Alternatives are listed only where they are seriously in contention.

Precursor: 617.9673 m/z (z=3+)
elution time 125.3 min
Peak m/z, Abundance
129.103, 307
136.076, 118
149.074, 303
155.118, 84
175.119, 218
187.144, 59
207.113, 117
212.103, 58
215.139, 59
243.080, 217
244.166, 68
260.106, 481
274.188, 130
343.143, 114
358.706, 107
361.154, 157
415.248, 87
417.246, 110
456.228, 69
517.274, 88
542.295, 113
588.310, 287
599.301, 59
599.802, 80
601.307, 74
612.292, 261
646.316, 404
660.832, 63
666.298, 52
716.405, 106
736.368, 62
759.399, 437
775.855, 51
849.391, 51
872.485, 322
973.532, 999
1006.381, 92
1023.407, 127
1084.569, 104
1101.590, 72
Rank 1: [+26.0157]-KFDDFNDDLKANEVR (90%)
Modified residues: an acetaldehyde adduct on the N-terminus
Precursor error: +0.1 ppm
Share of listed intensity explained: 26%
Organism: Drosophila melanogaster
Neutral mass: 1850.880 Da
Fragment annotation: 588.310 [y5] | 612.292 [precursor-NH3+++] | 175.119 [y1] | 274.188 [y2] | 1023.407 [b8] | 358.706 [y6++] | 716.405 [y6] | 1006.381 [b8-NH3] | 517.274 [y4] | 415.248 [y7++] | 155.118 [b1] | 660.832 [y11++] | 775.855 [y13++] | 849.391 [y14++]

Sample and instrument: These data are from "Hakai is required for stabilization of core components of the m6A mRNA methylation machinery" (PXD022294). Origin (species): Drosophila melanogaster. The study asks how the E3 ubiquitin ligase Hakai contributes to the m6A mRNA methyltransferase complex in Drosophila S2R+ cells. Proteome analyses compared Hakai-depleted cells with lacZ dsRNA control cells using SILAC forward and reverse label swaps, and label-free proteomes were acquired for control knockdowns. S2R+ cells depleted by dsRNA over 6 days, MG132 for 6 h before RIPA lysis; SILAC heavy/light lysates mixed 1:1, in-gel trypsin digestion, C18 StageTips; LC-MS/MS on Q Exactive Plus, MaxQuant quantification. Experimental condition: strain: S2R+; material: cells; genotype: control knockdown (lacZ dsRNA). Protease: trypsin. Mass spectrometer: Q Exactive Plus. Fragmentation method: HCD.